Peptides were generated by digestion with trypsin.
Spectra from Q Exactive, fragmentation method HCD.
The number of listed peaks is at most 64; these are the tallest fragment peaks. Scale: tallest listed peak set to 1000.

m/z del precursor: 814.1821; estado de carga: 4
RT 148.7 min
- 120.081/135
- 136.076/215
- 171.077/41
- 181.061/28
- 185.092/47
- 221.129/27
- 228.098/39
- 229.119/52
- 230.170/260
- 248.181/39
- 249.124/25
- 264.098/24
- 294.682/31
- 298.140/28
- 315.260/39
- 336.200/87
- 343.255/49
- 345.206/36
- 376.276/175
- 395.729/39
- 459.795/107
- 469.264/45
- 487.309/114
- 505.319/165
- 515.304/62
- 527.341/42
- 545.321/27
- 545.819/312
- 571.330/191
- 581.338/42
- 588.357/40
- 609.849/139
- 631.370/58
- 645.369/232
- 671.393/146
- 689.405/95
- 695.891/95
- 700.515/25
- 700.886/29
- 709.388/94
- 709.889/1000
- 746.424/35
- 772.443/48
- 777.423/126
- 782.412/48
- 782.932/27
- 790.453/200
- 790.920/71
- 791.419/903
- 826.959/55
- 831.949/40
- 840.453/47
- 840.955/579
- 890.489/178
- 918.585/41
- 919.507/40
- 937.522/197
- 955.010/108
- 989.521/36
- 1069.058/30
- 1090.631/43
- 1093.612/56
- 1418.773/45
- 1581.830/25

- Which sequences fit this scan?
  (tmt)-IK(tmt)W(diox)GDAGAEYVVESTGVFTTM(ox)EK(tmt)
Match confidence: good, 90%

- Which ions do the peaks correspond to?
  120.081 imm. F | 136.076 imm. Y | 221.129 int(FT-CO) | 229.119 int(VE) | 230.170 cleaved tag | 249.124 int(FT) | 315.260 a1 | 343.255 b1 | 376.276 y1 | 459.795 b3++ | 487.309 y2-H2O | 505.319 y2 | 545.819 b5++ | 581.338 b6++ | 588.357 y3-CH4SO | 609.849 b7++ | 645.369 b8++ | 689.405 y4-CH4SO | 700.515 b2 | 700.886 b9-H2O++ | 709.889 b9++ | 782.412 b10-H2O++ | 790.453 y5-CH4SO | 791.419 b10++ | 831.949 b11-H2O++ | 840.955 b11++ | 890.489 b12++ | 918.585 b3 | 937.522 y6-CH4SO | 955.010 b13++ | 989.521 b14-H2O++ | 1090.631 b5 | 1093.612 y8-CH4SO | 1418.773 b9 | 1581.830 b10